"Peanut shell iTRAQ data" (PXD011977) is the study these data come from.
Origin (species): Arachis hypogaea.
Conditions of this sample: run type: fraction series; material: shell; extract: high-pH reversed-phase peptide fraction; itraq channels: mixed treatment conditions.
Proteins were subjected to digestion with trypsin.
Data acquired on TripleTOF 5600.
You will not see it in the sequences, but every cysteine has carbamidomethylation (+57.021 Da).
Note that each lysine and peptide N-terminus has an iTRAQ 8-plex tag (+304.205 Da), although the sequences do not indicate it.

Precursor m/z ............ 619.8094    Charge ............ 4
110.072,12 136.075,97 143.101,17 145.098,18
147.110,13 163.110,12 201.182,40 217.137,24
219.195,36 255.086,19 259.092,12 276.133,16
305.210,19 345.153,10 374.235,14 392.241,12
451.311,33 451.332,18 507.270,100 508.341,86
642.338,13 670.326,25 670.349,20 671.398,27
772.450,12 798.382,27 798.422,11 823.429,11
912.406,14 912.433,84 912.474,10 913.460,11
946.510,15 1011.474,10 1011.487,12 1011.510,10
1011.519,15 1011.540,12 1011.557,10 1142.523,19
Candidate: SDYQNVMIFQSSTYGK (firm)
From protein: spermidine synthase (Ahy_A05g025310, A0A445D8G8)
Assigned peaks: y1 = 451.311 | y2 = 508.341 | y3 = 671.398 | y4 = 772.450 | y6 = 946.510 | b1 = 392.241 | b2 = 507.270 | b3 = 670.326 | b4 = 798.382 | b5 = 912.433 | b6 = 1011.510 | b7 = 1142.523 | a3 = 642.338 | FQ internal = 276.133 | immonium Y = 136.075 | cleaved tag = 305.210